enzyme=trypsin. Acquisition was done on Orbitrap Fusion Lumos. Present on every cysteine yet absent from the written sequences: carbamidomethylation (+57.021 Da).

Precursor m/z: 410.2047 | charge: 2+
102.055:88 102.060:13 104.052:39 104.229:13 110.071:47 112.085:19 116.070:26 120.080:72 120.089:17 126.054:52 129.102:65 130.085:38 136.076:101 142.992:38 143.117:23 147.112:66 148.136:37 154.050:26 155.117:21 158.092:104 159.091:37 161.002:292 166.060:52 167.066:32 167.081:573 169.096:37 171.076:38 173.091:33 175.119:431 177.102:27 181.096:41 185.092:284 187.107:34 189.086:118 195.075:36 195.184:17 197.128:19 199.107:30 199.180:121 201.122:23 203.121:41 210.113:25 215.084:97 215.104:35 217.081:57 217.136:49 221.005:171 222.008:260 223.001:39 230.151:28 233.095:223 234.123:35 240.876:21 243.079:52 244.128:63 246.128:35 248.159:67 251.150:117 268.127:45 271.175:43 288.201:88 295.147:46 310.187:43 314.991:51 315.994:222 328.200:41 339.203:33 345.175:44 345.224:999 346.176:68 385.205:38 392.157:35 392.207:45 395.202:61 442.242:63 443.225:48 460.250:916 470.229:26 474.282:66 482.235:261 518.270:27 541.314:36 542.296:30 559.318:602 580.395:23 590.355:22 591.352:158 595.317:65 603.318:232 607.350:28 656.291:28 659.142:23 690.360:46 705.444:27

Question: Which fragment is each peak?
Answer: 175.119 [y(1)], 288.201 [y(2)], 345.224 [y(3)], 460.250 [y(4)], 559.318 [y(5)], 690.360 [y(6)], 158.092 [y(1)-NH3], 271.175 [y(2)-NH3], 328.200 [y(3)-NH3], 442.242 [y(4)-H2O], 443.225 [y(4)-NH3], 542.296 [y(5)-NH3], 243.079 [b(2)-H2O], 102.055 [a(1)], 233.095 [a(2)], 187.107 [int(VD-CO)], 215.104 [int(VD)], 385.205 [int(VDGL)], 104.052 [imm(M)], 112.085 [imm(R-NH3)]

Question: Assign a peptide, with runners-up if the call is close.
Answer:
1. EMVDGLR, 0.99

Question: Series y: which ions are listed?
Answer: y1, y2, y3, y4, y5 and y6.

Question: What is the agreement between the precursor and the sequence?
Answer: -1.0 ppm, based on a calculated m/z of 410.2051.